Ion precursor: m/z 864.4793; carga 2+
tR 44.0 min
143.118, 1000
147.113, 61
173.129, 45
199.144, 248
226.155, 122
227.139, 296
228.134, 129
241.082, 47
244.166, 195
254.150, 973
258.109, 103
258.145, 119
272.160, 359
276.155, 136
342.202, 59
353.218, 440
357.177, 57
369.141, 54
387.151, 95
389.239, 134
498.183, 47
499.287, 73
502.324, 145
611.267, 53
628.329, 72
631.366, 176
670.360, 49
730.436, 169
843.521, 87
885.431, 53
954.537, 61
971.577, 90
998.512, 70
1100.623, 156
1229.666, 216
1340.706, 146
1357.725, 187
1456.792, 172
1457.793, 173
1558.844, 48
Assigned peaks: 143.118 [a1], 147.113 [y1], 228.134 [int. VQ], 244.166 [a2], 254.150 [b2-H2O], 258.109 [int. QE], 258.145 [y2-H2O], 272.160 [b2], 276.155 [y2], 342.202 [int. IVE], 353.218 [b3-H2O], 357.177 [int. VQE], 369.141 [int. QEE-H2O], 387.151 [int. QEE], 389.239 [y3], 499.287 [b4], 502.324 [y4], 628.329 [b5], 631.366 [y5], 670.360 [y11-H2O++], 730.436 [y6], 843.521 [y7], 885.431 [b7], 971.577 [y8], 998.512 [b8], 1100.623 [y9], 1229.666 [y10], 1340.706 [y11-NH3], 1357.725 [y11], 1456.792 [y12], 1457.793 [y12 iso1]
Potential peptides:
1. (+57.02)-LTVQEEQIVELIEK - moderate, 70%

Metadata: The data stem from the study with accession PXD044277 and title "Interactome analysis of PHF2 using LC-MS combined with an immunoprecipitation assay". Sample organism: Homo sapiens. Conditions of this sample: strain: HepG2; material: cells; genotype: overexpression of Flag/SBP-tagged PHF2; extract: anti-Flag affinity pull-down; treatment: bait: Flag/SBP-PHF2. The protein sample was treated with trypsin for digestion. MS/MS on Q Exactive, fragmentation by HCD.